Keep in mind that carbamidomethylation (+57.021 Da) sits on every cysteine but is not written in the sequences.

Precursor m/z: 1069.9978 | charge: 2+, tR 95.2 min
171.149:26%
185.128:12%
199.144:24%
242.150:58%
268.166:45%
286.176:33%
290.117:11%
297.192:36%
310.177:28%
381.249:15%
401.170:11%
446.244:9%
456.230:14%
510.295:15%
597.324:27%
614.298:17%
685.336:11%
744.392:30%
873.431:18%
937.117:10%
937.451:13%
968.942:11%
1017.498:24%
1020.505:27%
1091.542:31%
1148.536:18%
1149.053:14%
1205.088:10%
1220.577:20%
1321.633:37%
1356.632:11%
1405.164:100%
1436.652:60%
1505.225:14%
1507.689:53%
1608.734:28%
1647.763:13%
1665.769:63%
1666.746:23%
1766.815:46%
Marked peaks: y2 +YK 310.18 | y4 +SI 510.30 | y5 +S 597.32 | y6 +F 744.39 | y7 +E 873.43 | y8 +F 1020.51 | y9 +A 1091.54 | y10 +E 1220.58 | y11 +T 1321.63 | y12 +D 1436.65 | y13 +A 1507.69 | y14 +T 1608.73 | y15 +G 1665.77 | y16 +T 1766.82 | b2 +LA 185.13 | b3 +G 242.15 | y15-H2O 1647.76 | y18-H2O²⁺ 968.94 | b5-H2O 456.23 | b7-H2O 614.30 | b8-H2O 685.34 | GMT internal 290.12
Top hit: LAGMTGTADTEAFEFSSIYK (prob. 99%)
Chemical formula: C95H143N21O33S; Theoretical neutral mass: 2137.9878 Da; Mass error: -3.1 ppm; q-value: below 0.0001; Organism: Escherichia coli; Neutral mass: 2137.981 Da

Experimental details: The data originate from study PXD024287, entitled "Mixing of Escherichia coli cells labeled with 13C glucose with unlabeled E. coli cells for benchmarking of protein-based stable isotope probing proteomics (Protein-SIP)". The analysed material came from Escherichia coli. Benchmark for protein-based stable isotope probing (Protein-SIP) algorithms. Escherichia coli was grown to near-complete labeling on M9 glucose in which 1% or 10% of the glucose was single-carbon (13C2) or fully labeled (13C1-6) 13C glucose, in triplicate cultures. Labeled cells were then mixed with unlabeled cells at fixed ratios (50% to 99% unlabeled) to test quantification of partial labeling. Conditions of this sample: strain: K-12; material: cell pellet; medium: M9 minimal medium with glucose. The digesting enzyme was trypsin. Tandem mass spectra were obtained on Q Exactive Plus by means of HCD fragmentation.